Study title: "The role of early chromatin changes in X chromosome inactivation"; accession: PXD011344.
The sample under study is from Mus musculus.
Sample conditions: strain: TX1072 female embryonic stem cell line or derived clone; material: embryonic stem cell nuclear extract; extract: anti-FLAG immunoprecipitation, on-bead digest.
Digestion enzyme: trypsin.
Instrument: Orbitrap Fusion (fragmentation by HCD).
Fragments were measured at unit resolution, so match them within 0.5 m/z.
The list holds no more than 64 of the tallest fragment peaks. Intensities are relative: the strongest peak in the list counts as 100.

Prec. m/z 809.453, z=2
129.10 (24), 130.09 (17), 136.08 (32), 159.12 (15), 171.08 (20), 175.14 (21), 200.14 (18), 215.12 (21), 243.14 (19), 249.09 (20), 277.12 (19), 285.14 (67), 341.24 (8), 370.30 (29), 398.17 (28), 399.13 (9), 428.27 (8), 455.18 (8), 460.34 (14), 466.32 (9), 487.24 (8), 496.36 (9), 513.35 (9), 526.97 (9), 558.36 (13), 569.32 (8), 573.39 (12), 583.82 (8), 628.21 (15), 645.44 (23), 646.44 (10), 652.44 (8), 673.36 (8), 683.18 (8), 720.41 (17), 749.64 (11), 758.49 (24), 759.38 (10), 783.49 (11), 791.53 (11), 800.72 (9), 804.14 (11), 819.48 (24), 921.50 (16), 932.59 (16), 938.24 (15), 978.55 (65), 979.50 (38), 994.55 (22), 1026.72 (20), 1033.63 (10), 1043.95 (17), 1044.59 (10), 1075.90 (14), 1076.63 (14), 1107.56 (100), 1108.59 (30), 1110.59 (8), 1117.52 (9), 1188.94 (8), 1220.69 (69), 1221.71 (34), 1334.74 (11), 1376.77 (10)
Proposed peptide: AVNIIEGYLSAQLAR
Assignment confidence: 0.99
Calculated mass: 1616.8886 Da
From protein: Abnormal spindle-like microcephaly-associated protein homolog (Aspm, Q8CJ27)
Protein positions: 2628-2642
Neutral mass: 1616.891 Da
Ion assignments: y10 1107.56; y11 1220.69; b3 285.14; y9 978.55; y9 13C 979.50; y11 13C 1221.71; Y immonium 136.08; y10 13C 1108.59; a4 370.30; b4 398.17; y7 758.49; y6 645.44; y1 175.14; b2 171.08; y8 921.50; y5 558.36; y7 13C 759.38; y6 13C 646.44; precursor-H2O²⁺ 800.72; b4 13C 399.13; y3-H2O 341.24; y4 487.24